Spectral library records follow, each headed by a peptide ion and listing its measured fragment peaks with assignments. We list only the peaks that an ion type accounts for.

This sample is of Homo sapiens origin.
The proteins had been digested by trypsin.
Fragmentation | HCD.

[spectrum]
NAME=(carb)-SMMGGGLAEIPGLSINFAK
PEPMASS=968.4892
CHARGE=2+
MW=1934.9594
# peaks
104.053,1351 = immonium M|120.081,1016 = immonium F|129.103,765 = y1-H2O|130.087,435 = y1-NH3|147.113,736 = y1
201.124,417 = y2-NH3|218.151,466 = y2|228.134,317 = internal-IN|242.150,335 = internal-GLA|244.075,1760 = b2-H2O
262.086,1534 = b2|268.166,358 = internal-IPG|303.113,366 = internal-MGGG|355.198,317 = internal-PGLS|365.221,350 = y3
393.127,1438 = b3|450.148,1111 = b4|479.263,1284 = y4|507.170,1356 = b5|564.191,5337 = b6
592.348,547 = y5|677.275,2209 = b7|679.379,1272 = y6|748.312,1422 = b8|849.492,359 = y8
928.533,308 = y9-H2O|946.537,10000 = y9|1059.623,1777 = y10|1188.665,1285 = y11|1259.703,1781 = y12
Certainty: almost certain, 99%